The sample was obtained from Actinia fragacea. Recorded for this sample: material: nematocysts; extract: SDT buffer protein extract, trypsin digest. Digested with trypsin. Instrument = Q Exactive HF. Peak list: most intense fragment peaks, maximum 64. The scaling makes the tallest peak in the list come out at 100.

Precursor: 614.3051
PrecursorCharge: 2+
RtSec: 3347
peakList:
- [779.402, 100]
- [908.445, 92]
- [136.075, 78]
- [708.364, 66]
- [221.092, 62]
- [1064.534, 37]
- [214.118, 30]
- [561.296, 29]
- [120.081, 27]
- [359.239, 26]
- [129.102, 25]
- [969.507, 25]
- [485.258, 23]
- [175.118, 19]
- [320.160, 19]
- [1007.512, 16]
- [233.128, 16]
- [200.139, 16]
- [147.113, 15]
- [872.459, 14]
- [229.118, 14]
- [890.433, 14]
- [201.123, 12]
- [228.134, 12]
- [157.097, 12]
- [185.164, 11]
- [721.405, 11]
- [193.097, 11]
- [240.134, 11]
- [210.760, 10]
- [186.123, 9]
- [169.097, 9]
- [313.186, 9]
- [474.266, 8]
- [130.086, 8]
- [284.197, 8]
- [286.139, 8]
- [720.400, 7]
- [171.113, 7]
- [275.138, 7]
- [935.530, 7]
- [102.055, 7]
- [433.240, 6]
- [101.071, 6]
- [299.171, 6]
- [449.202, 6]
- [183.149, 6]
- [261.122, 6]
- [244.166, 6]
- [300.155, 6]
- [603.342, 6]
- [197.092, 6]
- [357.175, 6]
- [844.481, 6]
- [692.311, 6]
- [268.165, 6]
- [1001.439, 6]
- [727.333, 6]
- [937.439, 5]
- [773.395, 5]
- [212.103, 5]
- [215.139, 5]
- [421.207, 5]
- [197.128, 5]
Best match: YGVEAFSDALR
Confidence in the match: 99%
PTMs: none; Molecular formula: C55H82N14O18; Intensity explained: 66%; Backbone bonds with an ion: 9 of 10; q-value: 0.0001; Residues whose order the peaks leave open: A9-L10
Annotated peaks: 102.06 -> E immonium; 120.08 -> F immonium; 129.10 -> GV-CO internal; 136.08 -> Y immonium; 157.10 -> GV internal; 175.12 -> y(1)+; 193.10 -> a(2)+; 201.12 -> VE-CO internal; 221.09 -> b(2)+; 229.12 -> VE internal; 286.14 -> GVE internal; 300.16 -> VEA internal; 320.16 -> b(3)+; 357.18 -> GVEA internal; 359.24 -> y(3)+; 421.21 -> a(4)+; 449.20 -> b(4)+; 474.27 -> y(4)+; 561.30 -> y(5)+; 708.36 -> y(6)+; 779.40 -> y(7)+; 890.43 -> y(8)-H2O+; 908.45 -> y(8)+; 1007.51 -> y(9)+; 1064.53 -> y(10)+